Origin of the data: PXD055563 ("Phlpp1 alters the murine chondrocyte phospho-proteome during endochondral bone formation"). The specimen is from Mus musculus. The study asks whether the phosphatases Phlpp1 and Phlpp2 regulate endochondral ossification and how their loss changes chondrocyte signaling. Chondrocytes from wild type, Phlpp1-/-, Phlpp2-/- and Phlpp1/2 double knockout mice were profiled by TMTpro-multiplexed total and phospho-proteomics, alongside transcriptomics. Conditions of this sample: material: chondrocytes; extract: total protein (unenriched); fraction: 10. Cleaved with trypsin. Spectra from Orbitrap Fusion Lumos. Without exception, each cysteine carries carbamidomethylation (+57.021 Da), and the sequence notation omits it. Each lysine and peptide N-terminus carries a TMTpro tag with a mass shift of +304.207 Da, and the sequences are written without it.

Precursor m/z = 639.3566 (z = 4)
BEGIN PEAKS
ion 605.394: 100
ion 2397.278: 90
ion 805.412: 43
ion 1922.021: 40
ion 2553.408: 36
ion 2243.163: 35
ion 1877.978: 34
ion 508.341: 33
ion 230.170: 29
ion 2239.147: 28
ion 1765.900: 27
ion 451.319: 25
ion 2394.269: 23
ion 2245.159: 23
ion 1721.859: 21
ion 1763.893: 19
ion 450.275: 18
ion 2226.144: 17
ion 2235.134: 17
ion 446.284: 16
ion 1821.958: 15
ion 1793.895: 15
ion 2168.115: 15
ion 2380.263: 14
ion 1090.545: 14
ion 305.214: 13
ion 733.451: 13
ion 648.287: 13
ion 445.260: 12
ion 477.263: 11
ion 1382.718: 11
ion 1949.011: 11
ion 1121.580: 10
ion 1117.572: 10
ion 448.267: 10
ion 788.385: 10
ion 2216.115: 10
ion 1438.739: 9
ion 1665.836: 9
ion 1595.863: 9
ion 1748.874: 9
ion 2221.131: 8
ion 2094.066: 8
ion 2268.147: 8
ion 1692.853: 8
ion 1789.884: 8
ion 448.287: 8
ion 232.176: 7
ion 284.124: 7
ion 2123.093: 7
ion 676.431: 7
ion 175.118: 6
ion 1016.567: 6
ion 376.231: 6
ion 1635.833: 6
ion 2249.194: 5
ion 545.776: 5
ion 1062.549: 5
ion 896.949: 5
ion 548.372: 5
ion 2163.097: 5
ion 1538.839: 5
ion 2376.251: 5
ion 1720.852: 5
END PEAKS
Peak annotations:
  451.319 y1
  508.341 y2
  605.394 y3
  676.431 y4
  733.451 y5
  477.263 b2
  805.412 b5
  1090.545 b8
  545.776 b8 2+
  1821.958 b12
  788.385 b5-NH3
  1062.549 a8
  305.214 tag ion
Match: GDRGDVGEKGP[Oxidation]EGAPGK
Posterior probability: 60%
Competing matches: none of these (prob. 40%)
Observed mass: 2553.397 Da